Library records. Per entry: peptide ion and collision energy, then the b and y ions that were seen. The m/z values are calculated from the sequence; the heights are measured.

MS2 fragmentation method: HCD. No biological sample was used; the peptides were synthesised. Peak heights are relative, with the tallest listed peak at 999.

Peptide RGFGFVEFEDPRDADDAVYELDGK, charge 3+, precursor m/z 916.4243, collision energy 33
147.113 | 62 = y1
204.134 | 230 = y2
319.161 | 138 = y3
432.245 | 84 = y4
561.288 | 36 = y5
664.357 | 6 = b6
724.351 | 65 = y6
776.863 | 18 = b13++
782.368 | 574 = y14++
793.399 | 34 = b7
812.381 | 30 = b14++
823.420 | 15 = y7
869.895 | 22 = b15++
894.457 | 32 = y8
927.408 | 57 = b16++
940.468 | 9 = b8
962.927 | 63 = b17++
1009.484 | 28 = y9
1012.461 | 81 = b18++
1069.510 | 25 = b9
1093.993 | 25 = b19++
1158.514 | 50 = b20++
1184.537 | 999 = b10
1195.548 | 7 = y11
1215.056 | 10 = b21++
1267.572 | 34 = y22++
1272.569 | 48 = b22++
1301.080 | 11 = b23++
1310.575 | 15 = y12

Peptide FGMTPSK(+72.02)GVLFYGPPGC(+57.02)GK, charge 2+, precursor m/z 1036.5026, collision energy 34
147.113 | 60 = y1
204.134 | 57 = y2
205.097 | 145 = b2
336.138 | 107 = b3
421.186 | 92 = y4
437.185 | 61 = b4
672.313 | 999 = y7
977.476 | 14 = b9
1251.619 | 48 = y12

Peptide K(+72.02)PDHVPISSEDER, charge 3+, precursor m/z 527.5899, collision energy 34
175.119 | 215 = y1
275.635 | 89 = b4++
298.176 | 74 = b2
304.162 | 617 = y2
318.135 | 6 = y5++
325.169 | 109 = b5++
361.651 | 4 = y6++
373.695 | 139 = b6++
413.203 | 51 = b3
419.188 | 128 = y3
430.237 | 51 = b7++
466.720 | 123 = y8++
548.231 | 80 = y4
550.262 | 497 = b4
635.263 | 212 = y5
649.330 | 579 = b5
690.823 | 5 = y12++
722.295 | 999 = y6
746.383 | 69 = b6
835.379 | 212 = y7
859.467 | 49 = b7
932.432 | 458 = y8
946.499 | 7 = b8
1031.500 | 13 = y9
1033.531 | 4 = b9

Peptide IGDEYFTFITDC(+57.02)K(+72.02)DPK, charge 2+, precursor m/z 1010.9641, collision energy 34
147.113 | 177 = y1
171.113 | 99 = b2
244.166 | 999 = y2
286.140 | 406 = b3
359.193 | 116 = y3
415.182 | 205 = b4
559.309 | 73 = y4
578.246 | 108 = b5
725.314 | 42 = b6
1195.566 | 95 = y9

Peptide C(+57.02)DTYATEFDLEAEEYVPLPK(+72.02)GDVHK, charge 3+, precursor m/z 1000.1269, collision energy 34
147.113 | 91 = y1
284.172 | 60 = y2
383.240 | 56 = y3
426.732 | 147 = y7++
555.289 | 127 = y5
852.457 | 684 = y7
965.541 | 84 = y8
1062.594 | 999 = y9
1161.663 | 147 = y10
1324.726 | 75 = y11
1653.848 | 74 = y14

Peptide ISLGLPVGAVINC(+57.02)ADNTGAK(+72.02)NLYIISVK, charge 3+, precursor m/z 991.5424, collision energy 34
147.113 | 469 = y1
201.123 | 305 = b2
246.181 | 140 = y2
314.207 | 124 = b3
333.213 | 929 = y3
371.229 | 999 = b4
446.297 | 769 = y4
484.313 | 232 = b5
559.381 | 362 = y5
575.348 | 54 = y9++
722.445 | 484 = y6
737.456 | 47 = b8
808.493 | 80 = b9
835.529 | 239 = y7
907.561 | 101 = b10
949.572 | 565 = y8
1020.645 | 67 = b11
1149.688 | 304 = y9
1220.725 | 168 = y10
1277.746 | 661 = y11
1378.794 | 169 = y12
1492.837 | 101 = y13
1607.864 | 148 = y14
1678.901 | 65 = y15

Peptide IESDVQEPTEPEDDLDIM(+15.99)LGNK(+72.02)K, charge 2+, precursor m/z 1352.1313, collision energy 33
243.134 | 903 = b2
347.229 | 529 = y2
445.193 | 824 = b4
518.293 | 586 = y4
544.261 | 459 = b5
631.377 | 594 = y5
672.320 | 202 = b6
778.413 | 922 = y6
801.362 | 444 = b7
891.497 | 301 = y7
1006.524 | 330 = y8
1575.757 | 999 = y13
1902.900 | 392 = y16

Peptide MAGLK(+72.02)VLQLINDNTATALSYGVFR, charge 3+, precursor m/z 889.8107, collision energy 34
175.119 | 246 = y1
203.085 | 114 = b2
260.106 | 296 = b3
322.187 | 144 = y2
336.691 | 12 = b6++
373.190 | 126 = b4
393.233 | 19 = b7++
421.256 | 72 = y3
457.262 | 14 = b8++
478.277 | 270 = y4
513.804 | 23 = b9++
573.307 | 281 = b5
641.341 | 348 = y5
672.375 | 291 = b6
728.373 | 836 = y6
785.459 | 151 = b7
792.427 | 34 = b14++
841.457 | 704 = y7
912.494 | 606 = y8
913.518 | 454 = b8
970.530 | 20 = b18++
1013.541 | 999 = y9
1026.602 | 226 = b9
1084.579 | 617 = y10
1139.686 | 108 = b10
1185.626 | 202 = y11
1299.669 | 98 = y12
1414.696 | 97 = y13
1528.739 | 180 = y14
1641.823 | 32 = y15